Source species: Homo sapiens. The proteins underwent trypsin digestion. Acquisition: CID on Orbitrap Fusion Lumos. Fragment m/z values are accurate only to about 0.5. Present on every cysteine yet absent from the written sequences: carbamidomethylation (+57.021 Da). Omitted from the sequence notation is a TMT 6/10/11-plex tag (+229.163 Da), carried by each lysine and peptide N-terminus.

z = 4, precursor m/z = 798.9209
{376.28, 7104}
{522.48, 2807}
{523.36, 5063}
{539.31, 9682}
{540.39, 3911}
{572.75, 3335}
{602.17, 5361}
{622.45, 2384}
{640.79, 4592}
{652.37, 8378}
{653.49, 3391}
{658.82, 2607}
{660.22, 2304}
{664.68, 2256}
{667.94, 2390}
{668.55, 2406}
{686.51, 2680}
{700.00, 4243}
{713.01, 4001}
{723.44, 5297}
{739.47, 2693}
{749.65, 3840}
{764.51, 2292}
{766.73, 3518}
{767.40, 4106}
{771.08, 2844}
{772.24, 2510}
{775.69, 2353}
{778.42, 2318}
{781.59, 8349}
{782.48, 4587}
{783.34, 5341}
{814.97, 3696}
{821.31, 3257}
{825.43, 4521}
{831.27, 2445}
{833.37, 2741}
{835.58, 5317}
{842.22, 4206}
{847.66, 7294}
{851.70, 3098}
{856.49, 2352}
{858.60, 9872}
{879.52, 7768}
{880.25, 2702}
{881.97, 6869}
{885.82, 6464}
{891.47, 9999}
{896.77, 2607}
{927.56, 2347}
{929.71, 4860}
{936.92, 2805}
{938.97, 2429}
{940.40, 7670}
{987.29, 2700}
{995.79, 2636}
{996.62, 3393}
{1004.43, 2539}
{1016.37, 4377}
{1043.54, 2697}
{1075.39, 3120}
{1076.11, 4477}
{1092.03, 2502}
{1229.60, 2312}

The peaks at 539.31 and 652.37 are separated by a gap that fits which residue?
The gap amounts to 113.06; the matching residue is leucine or isoleucine (L/I) at residue mass 113.08.

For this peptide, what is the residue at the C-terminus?
K, that is, lysine.

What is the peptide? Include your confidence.
  AQQLWYAIIESQTETGTPYMLYK (confidence 99%)

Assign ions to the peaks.
- y1, 376.28
- y2, 539.31
- y3, 652.37
- y4, 783.34
- y6, 1043.54
- y6^2+, 522.48
- y14^2+, 938.97
- y15^2+, 995.79
- b5, 856.49
- b15^2+, 996.62
- b17^2+, 1075.39
- b14-H2O^2+, 936.92
- y11^2+ or b11^2+, 766.73
- y12^2+ or b12^2+, 831.27
- y2 M+1, 540.39
- y3 M+1, 653.49

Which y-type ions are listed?
y1, y2, y3, y4, y6, y14 and y15.

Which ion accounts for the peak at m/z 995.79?
m/z 995.79 is y15^2+: the last 15 residues (IESQTETGTPYMLYK), charge 2+.

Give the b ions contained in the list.
b5, b15 and b17.